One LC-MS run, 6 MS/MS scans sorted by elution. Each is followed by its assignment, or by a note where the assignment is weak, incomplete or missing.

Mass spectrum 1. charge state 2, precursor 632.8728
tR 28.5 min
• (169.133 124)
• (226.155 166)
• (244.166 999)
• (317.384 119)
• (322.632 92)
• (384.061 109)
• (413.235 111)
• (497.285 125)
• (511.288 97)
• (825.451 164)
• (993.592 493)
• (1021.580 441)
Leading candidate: KRPDVTQPVPK (good, 90%)
Assignments:
226.155 → y2-H2O
244.166 → y2
413.235 → b7++
497.285 → b4
511.288 → b9++
825.451 → b7
1021.580 → b9

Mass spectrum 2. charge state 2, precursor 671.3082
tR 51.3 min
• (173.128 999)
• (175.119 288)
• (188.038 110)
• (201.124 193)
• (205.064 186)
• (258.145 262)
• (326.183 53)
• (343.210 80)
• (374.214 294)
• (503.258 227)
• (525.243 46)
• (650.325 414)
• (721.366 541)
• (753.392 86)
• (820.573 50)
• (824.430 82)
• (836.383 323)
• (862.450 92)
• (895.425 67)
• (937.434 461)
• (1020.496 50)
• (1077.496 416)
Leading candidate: SLGM[Oxidation]TDAFEQAR (firm, 99%)
Assignments:
173.128 → a2
175.119 → y1
201.124 → b2
205.064 → int. GM[Oxidation]
258.145 → b3
374.214 → y3
503.258 → y4
650.325 → y5
721.366 → y6
836.383 → y7
937.434 → y8
1077.496 → y10-CH4SO

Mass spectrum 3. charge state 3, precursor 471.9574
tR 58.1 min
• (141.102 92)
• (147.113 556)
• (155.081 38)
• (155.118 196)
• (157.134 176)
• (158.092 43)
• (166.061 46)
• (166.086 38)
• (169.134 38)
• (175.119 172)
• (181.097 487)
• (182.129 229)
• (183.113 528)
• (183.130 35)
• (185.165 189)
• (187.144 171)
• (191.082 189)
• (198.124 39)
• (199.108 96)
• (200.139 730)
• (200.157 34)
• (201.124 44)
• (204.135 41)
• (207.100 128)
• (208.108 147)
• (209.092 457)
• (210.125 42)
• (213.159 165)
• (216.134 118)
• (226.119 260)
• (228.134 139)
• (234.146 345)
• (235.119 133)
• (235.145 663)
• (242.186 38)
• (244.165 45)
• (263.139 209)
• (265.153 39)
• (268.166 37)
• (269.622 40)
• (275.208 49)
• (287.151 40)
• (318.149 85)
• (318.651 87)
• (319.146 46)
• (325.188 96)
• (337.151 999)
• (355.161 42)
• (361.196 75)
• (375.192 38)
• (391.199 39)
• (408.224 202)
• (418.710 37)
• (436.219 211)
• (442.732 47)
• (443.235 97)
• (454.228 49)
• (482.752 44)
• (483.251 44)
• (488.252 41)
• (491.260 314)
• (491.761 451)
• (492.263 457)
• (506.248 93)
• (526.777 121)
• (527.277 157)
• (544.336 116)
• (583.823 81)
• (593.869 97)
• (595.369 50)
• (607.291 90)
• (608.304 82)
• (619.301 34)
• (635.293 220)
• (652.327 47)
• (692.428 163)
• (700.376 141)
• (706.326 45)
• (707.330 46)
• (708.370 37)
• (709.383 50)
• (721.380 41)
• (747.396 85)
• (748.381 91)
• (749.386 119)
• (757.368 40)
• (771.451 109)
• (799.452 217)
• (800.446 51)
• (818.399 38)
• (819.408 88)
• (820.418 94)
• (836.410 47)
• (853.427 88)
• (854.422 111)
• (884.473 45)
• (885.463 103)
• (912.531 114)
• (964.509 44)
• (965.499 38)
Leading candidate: unidentified

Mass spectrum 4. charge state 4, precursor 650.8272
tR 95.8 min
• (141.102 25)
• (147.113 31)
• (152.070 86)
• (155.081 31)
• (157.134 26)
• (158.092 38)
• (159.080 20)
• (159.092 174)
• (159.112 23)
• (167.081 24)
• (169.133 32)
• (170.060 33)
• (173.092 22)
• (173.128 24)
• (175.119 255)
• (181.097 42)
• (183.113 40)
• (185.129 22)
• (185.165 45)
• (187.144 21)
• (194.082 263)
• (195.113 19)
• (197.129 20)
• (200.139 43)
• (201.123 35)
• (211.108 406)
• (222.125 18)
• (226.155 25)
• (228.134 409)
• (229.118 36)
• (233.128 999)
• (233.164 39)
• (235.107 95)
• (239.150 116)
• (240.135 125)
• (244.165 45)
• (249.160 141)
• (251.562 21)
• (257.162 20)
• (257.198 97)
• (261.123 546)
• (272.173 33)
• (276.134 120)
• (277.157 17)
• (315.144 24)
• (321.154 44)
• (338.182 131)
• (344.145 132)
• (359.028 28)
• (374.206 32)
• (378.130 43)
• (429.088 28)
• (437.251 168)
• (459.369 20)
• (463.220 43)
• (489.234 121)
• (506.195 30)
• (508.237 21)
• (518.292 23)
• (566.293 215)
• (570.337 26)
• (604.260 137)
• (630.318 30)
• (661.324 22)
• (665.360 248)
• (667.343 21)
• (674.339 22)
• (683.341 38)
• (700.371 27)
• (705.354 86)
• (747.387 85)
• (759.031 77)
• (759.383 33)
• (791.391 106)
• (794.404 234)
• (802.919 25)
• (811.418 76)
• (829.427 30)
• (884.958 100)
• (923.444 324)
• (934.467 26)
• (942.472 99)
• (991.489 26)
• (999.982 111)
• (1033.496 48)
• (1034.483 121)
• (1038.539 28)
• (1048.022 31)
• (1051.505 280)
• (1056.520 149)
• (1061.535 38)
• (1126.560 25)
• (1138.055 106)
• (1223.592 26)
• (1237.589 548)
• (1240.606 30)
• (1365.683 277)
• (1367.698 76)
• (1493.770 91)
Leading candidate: unassigned

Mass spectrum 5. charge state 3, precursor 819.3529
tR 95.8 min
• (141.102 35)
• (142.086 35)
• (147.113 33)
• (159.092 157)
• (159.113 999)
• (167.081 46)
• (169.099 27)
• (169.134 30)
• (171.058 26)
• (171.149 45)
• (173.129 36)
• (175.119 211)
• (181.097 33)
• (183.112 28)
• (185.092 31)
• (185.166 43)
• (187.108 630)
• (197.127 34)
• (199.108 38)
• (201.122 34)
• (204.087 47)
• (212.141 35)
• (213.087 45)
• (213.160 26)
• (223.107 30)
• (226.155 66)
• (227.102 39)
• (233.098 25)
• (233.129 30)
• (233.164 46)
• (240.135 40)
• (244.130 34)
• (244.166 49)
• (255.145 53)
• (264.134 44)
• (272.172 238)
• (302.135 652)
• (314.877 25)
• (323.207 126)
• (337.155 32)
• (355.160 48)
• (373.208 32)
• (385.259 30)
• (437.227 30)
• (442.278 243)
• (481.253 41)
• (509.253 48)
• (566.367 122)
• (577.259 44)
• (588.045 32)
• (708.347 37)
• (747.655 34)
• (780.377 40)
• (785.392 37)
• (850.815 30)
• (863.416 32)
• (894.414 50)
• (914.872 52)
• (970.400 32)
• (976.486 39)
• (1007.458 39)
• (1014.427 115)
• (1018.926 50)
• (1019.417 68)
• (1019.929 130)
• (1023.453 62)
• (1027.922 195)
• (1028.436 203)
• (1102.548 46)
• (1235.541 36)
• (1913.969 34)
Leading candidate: unidentified

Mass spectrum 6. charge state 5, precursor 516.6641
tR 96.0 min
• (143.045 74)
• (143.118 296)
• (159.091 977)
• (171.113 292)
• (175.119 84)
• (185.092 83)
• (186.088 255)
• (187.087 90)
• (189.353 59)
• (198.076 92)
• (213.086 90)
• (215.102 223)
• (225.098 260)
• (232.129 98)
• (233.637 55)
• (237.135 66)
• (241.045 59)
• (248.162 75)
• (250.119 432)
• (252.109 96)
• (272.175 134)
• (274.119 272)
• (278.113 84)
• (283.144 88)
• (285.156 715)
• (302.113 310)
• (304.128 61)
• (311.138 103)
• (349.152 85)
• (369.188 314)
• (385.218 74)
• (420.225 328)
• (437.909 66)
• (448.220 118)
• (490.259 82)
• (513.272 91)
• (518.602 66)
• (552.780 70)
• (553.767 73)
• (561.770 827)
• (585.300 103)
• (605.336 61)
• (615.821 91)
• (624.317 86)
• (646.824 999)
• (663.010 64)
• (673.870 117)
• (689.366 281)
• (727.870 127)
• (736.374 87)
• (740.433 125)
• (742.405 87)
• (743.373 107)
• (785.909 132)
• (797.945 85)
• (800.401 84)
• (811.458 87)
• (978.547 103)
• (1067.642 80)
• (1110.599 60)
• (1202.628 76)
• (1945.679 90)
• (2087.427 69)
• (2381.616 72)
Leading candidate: VANYFDWISHHVGRSLISQHNV (good, 90%)
Assignments:
143.118 → a2
159.091 → imm. W
171.113 → b2
215.102 → y2-NH3
232.129 → y2
285.156 → b3
349.152 → int. ANY
369.188 → y3
420.225 → a4
448.220 → b4
605.336 → y11++
673.870 → y12++
742.405 → y13++
785.909 → y14++
1110.599 → y10

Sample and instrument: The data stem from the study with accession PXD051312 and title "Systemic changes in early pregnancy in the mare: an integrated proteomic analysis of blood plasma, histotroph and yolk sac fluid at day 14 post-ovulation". The biological material was derived from Equus caballus. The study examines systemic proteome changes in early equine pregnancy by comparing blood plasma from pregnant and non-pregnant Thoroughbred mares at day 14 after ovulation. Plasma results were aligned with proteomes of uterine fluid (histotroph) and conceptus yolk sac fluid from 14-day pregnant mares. Plasma lysed in Na2CO3 with inhibitors, sonicated, urea/thiourea denatured, reduced (DTT), alkylated (iodoacetamide), Lys-C/trypsin digested, lipids precipitated with formic acid, desalted; processed in batches of 12; LC-MS/MS on Orbitrap (Exactive Plus / Exploris 480). The protease here was trypsin. Ion dissociation was performed by HCD.